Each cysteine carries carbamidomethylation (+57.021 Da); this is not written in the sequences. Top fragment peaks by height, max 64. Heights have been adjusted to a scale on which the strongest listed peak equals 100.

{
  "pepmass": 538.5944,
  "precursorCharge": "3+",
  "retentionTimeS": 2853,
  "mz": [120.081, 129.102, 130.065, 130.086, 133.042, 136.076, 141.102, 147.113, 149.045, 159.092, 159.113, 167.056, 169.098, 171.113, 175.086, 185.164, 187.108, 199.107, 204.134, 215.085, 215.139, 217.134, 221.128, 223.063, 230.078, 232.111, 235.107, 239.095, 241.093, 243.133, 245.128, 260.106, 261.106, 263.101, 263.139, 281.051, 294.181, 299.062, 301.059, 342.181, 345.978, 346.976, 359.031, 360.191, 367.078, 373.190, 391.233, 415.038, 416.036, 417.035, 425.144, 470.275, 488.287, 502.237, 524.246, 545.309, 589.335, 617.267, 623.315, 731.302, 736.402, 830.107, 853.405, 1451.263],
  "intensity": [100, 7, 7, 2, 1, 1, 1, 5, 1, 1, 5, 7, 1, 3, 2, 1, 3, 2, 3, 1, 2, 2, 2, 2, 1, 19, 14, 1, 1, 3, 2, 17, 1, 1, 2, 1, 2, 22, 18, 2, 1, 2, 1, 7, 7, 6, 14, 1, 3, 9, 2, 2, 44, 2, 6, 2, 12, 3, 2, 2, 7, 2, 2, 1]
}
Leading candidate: CVIEDNFFTPPFK
Posterior probability: 0.99
Modifications: only the fixed ones
Calculated mass: 1612.7596 Da
Precursor error: +1.1 ppm
Explained intensity: 65%
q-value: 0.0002
Protein's organism: Helicobacter pylori
Residues the ladder does not order: C1-V2, D5-N6
Interpreted peaks: imm(F) (120.081) | y1-H2O (129.102) | y1-NH3 (130.086) | a1 (133.042) | y1 (147.113) | int(TP-CO) (171.113) | int(TP) (199.107) | int(IE-CO) (215.139) | int(PF-CO) (217.134) | int(DN) (230.078) | a2 (232.111) | int(IE) (243.133) | int(PF) (245.128) | b2 (260.106) | b2 isotope (261.106) | y2 (294.181) | int(PPF) (342.181) | y6-NH3++ (360.191) | b3 (373.190) | y3 (391.233) | y4-H2O (470.275) | y4 (488.287) | b4 (502.237) | y5 (589.335) | b6 (731.302) | y6 (736.402)

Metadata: Experimental condition: organism: Helicobacter pylori. Proteins were subjected to digestion with trypsin.